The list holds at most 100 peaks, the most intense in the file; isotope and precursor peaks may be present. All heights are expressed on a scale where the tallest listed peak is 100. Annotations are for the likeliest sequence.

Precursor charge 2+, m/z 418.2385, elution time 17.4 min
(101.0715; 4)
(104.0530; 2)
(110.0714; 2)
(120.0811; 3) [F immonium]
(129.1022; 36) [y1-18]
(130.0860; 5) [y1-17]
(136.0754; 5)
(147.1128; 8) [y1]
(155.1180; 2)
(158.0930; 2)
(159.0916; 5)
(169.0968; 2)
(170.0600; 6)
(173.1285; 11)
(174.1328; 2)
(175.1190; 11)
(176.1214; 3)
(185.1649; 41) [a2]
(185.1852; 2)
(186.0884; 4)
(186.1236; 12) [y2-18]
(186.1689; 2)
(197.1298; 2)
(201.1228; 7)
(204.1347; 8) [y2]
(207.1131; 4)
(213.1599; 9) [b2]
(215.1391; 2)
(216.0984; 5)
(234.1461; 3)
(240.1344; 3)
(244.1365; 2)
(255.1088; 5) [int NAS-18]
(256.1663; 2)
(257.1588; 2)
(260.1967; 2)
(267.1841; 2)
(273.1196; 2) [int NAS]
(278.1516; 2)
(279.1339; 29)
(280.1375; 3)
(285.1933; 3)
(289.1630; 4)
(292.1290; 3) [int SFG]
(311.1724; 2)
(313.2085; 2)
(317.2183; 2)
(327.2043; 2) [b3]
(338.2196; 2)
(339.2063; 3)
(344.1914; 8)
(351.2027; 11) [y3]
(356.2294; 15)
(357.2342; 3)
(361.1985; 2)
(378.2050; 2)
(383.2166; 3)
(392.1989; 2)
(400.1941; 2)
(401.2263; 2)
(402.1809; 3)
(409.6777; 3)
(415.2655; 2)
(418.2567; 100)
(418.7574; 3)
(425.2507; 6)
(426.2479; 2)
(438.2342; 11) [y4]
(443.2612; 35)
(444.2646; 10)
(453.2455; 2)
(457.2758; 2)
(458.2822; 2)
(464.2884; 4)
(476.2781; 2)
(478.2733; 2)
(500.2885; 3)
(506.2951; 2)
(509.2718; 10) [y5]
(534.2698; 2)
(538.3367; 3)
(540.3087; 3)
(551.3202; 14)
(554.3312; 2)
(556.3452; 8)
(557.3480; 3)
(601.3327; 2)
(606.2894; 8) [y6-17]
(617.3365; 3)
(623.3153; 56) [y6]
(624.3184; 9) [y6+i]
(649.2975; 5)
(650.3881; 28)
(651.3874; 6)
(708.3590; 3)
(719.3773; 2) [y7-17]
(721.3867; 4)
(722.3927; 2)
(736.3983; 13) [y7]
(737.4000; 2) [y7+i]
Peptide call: VINASFGK - secure
Mods: none; Molecular formula: C38H62N10O11; Monoisotopic mass: 834.4600 Da; Mass error: +3.0 ppm; From protein: Peptidase S8 and S53 subtilisin kexin sedolisin (Celly_1303, F0RH90); Order not fixed by the main ion series: none

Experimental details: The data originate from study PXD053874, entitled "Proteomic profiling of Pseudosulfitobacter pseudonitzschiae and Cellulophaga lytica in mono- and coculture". Organisms in this study: Cellulophaga lytica and Pseudosulfitobacter pseudonitzschiae. Sample details: material: cells from agar colonies; medium: RMAR agar (1.2% agar). enzyme=trypsin. The peptide ions were fragmented by HCD; the mass spectrometer was Orbitrap Exploris 480.